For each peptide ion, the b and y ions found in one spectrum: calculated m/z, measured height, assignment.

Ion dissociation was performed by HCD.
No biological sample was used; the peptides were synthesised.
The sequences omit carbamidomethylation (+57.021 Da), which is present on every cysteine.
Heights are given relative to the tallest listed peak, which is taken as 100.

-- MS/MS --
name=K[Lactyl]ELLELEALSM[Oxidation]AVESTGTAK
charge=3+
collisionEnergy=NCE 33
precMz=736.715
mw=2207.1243
ProductMz | Height | annotation
:--- | :--- | :---
147.113 | 43 | y1
218.150 | 13 | y2
319.198 | 13 | y3
330.166 | 41 | b2
376.219 | 16 | y4
443.250 | 51 | b3
464.255 | 24 | b7 2+
477.267 | 22 | y5
499.774 | 12 | b8 2+
556.334 | 17 | b4
564.299 | 42 | y6
685.377 | 53 | b5
693.341 | 79 | y7
792.410 | 88 | y8
798.461 | 46 | b6
863.447 | 100 | y9
927.503 | 45 | b7
998.540 | 40 | b8
1010.482 | 23 | y10
1097.514 | 43 | y11
1210.598 | 13 | y12

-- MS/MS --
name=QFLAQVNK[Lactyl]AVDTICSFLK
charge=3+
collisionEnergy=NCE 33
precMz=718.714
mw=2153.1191
ProductMz | Height | annotation
:--- | :--- | :---
147.113 | 100 | y1
260.197 | 71 | y2
389.218 | 62 | b3
940.003 | 38 | y16 2+

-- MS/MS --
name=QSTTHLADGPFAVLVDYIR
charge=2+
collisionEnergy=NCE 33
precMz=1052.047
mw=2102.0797
ProductMz | Height | annotation
:--- | :--- | :---
175.119 | 42 | y1
216.098 | 11 | b2
288.203 | 10 | y2
317.146 | 3 | b3
418.193 | 3 | b4
451.266 | 87 | y3
555.252 | 31 | b5
566.293 | 15 | y4
665.362 | 12 | y5
668.336 | 23 | b6
739.373 | 11 | b7
778.446 | 25 | y6
843.454 | 7 | y15 2+
854.400 | 8 | b8
877.514 | 13 | y7
911.422 | 3 | b9
948.551 | 8 | y8
1095.620 | 3 | y9
1192.672 | 25 | y10
1226.580 | 2 | b12
1249.694 | 100 | y11
1325.648 | 2 | b13
1364.721 | 38 | y12
1435.758 | 67 | y13
1548.842 | 26 | y14
1685.901 | 4 | y15

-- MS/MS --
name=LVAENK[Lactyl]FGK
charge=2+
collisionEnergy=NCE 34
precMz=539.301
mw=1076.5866
ProductMz | Height | annotation
:--- | :--- | :---
147.113 | 13 | y1
204.134 | 7 | y2
213.160 | 28 | b2
284.197 | 3 | b3
351.203 | 18 | y3
433.224 | 1 | y7 2+
551.319 | 7 | y4
665.362 | 19 | y5
794.404 | 15 | y6
865.441 | 100 | y7
964.510 | 14 | y8

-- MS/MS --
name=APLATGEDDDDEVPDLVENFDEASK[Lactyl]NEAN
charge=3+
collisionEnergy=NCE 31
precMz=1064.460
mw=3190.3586
ProductMz | Height | annotation
:--- | :--- | :---
133.061 | 69 | y1
169.097 | 17 | b2
204.098 | 31 | y2
282.181 | 11 | b3
333.140 | 2 | y3
353.218 | 8 | b4
447.183 | 8 | y4
454.266 | 24 | b5
511.287 | 4 | b6
647.299 | 9 | y5
755.357 | 16 | b8
826.376 | 7 | y14 2+
985.411 | 6 | b10
1049.438 | 6 | y9
1100.438 | 20 | b11
1196.507 | 2 | y10
1229.480 | 42 | b12
1310.550 | 13 | y11
1328.549 | 100 | b13
1540.629 | 5 | b15
1653.713 | 9 | b16
1863.824 | 3 | y16

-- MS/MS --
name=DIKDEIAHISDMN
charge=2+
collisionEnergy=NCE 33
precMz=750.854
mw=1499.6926
ProductMz | Height | annotation
:--- | :--- | :---
133.061 | 66 | y1
229.118 | 30 | b2
264.101 | 59 | y2
357.213 | 16 | b3
461.735 | 48 | b8 2+
466.160 | 14 | y4
472.240 | 45 | b4
561.793 | 29 | b10 2+
601.283 | 27 | b5
619.307 | 100 | b11 2+
636.798 | 29 | y11 2+
714.367 | 15 | b6
716.303 | 51 | y6
785.404 | 26 | b7
787.340 | 28 | y7
922.463 | 46 | b8
1029.467 | 21 | y9
1144.494 | 64 | y10
1237.606 | 19 | b11
1272.589 | 22 | y11

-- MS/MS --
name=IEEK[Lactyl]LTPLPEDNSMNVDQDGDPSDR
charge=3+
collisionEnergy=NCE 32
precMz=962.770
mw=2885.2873
ProductMz | Height | annotation
:--- | :--- | :---
175.119 | 20 | y1
243.134 | 24 | b2
290.146 | 3 | y2
295.132 | 4 | y5 2+
343.192 | 2 | b5 2+
372.177 | 8 | b3
377.178 | 6 | y3
381.157 | 4 | y7 2+
474.231 | 100 | y4
502.699 | 2 | y9 2+
572.293 | 25 | b4
589.258 | 6 | y5
646.279 | 24 | y6
685.377 | 24 | b5
718.291 | 1 | y13 2+
726.367 | 5 | b12 2+
761.306 | 14 | y7
786.424 | 14 | b6
889.365 | 11 | y8
945.874 | 13 | y17 2+
1004.392 | 14 | y9
1101.466 | 4 | y20 2+
1103.460 | 1 | y10
1217.503 | 1 | y11